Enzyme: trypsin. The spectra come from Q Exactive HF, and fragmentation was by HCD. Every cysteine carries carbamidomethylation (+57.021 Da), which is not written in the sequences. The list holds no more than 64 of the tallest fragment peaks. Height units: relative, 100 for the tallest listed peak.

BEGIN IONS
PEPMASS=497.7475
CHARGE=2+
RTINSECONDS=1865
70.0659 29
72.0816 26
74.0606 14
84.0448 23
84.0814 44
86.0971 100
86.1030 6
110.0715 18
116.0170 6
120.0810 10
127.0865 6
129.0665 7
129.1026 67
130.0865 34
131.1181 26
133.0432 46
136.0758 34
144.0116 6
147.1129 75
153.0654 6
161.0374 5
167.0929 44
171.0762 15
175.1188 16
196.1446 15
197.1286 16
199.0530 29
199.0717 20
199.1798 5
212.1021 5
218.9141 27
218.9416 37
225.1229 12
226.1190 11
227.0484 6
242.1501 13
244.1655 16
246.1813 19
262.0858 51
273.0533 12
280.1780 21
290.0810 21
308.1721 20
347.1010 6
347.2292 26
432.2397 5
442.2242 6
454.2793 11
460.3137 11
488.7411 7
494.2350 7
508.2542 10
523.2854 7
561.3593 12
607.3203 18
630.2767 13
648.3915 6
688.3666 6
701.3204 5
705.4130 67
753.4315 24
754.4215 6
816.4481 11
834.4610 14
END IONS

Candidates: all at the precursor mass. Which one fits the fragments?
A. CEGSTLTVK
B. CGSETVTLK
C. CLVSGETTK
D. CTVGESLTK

A (CEGSTLTVK). b and y ions matched: 10 for A, 4 for B, 2 for C and 3 for D.

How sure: 0.99
Assigned peaks:
Imm-L/I	86.0971
y1	147.1129
y1-H2O	129.1026
y7	705.4130
a2	262.0858
a1	133.0432
Imm-K-NH3	84.0814
y1-NH3	130.0865
Imm-V	72.0816
y3	347.2292
Imm-E-H2O	84.0448
b2	290.0810
y2	246.1813
Imm-T	74.0606
y8	834.4610
y5	561.3593
y8-H2O	816.4481
y4	460.3137
p-H2O++	488.7411
y6	648.3915
b3	347.1010